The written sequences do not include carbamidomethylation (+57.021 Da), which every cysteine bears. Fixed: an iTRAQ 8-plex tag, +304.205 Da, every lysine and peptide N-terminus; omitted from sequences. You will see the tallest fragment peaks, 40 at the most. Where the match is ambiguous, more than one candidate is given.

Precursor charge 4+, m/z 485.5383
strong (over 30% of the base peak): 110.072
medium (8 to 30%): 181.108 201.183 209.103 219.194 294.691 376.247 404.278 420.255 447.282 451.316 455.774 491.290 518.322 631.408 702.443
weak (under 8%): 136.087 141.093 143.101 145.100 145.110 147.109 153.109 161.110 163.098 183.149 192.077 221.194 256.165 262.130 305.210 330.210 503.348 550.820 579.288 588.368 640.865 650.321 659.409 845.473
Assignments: y1 at 451.316; y2 at 588.368; y2 2+ at 294.691; y3 at 659.409; y3 2+ at 330.210; y5 at 845.473; y8 2+ at 550.820; b1 at 376.247; b2 at 447.282; b3 at 518.322; b4 at 631.408; b5 at 702.443; b6 2+ at 420.255; b7 2+ at 455.774; b8 2+ at 491.290; b11 2+ at 640.865; internal-AH-CO at 181.108; internal-AH at 209.103; internal-AAL at 256.165; imm(H) at 110.072; cleaved tag at 305.210
Peptide: AAALAHAALADAHK, 99%
Formula: C72[13C]14H143N25[15N]2O23 | Calculated monoisotopic mass: 1938.1261 Da | Error: -1.0 ppm | Explained intensity: 78% | Cleavages seen: 12 of 13 | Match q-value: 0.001 | Observed mass: 1938.124 Da

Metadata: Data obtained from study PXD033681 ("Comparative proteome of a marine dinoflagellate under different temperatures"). Organism(s): Prorocentrum donghaiense. Sample details: material: cells; medium: K medium in filtered seawater (30 psu); itraq mix: 19, 22, 25 and 28 °C, two biological replicates each. Digestion protease: trypsin. The measurements used Q Exactive as the mass spectrometer and HCD for fragmentation.